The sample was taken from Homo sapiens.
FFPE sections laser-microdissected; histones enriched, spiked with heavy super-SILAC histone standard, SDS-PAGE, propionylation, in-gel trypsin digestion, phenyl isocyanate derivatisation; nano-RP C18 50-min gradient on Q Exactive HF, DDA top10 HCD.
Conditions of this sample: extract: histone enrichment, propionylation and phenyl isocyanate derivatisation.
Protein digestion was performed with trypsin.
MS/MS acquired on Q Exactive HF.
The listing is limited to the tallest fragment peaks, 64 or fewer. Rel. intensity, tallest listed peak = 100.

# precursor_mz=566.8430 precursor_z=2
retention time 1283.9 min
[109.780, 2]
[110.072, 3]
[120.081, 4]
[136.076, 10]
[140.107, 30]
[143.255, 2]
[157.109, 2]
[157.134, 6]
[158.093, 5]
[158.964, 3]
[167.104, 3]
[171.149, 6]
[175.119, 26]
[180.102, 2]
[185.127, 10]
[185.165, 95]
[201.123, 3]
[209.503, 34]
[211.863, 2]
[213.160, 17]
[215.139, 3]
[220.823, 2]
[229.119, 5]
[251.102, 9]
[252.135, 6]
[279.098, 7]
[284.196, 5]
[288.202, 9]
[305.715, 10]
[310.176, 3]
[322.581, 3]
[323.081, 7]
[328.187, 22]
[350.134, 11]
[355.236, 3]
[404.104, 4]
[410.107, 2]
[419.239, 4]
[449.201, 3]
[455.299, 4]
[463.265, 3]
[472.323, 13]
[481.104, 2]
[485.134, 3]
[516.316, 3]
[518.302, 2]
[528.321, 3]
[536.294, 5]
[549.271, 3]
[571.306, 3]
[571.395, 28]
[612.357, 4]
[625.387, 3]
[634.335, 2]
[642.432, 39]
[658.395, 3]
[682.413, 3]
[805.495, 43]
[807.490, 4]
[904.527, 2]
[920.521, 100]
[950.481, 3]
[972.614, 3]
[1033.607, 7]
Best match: VIDYAVK(+56.03)IR
Assignment confidence: 0.90
PTMs: propionylation on K7; Chemical formula: C53H89N13O14; Calculated mass: 1131.6652 Da; Precursor error: +5.5 ppm; Share of listed intensity explained: 70%; Source protein: Electron transfer flavoprotein subunit beta (ETFB, P38117); Position in protein: 13-21; Stretches of unproven order: none
Marked peaks: [(175.12, "y1 +R"), (288.20, "y2 +I"), (472.32, "y3 +K(+56.03)"), (571.40, "y4 +V"), (642.43, "y5 +A"), (805.50, "y6 +Y"), (920.52, "y7 +D"), (1033.61, "y8 +I"), (213.16, "b2 +VI"), (328.19, "b3 +D"), (157.11, "y1-H2O"), (158.09, "y1-NH3"), (455.30, "y3-NH3"), (310.18, "b3-H2O"), (185.17, "a2"), (201.12, "internal ID-CO"), (229.12, "internal ID"), (251.10, "internal DY-CO"), (279.10, "internal DY"), (284.20, "internal VK(+56.03)"), (350.13, "internal DYA"), (355.24, "internal AVK(+56.03)"), (449.20, "internal DYAV"), (518.30, "internal YAVK(+56.03)"), (136.08, "imm(Y)")]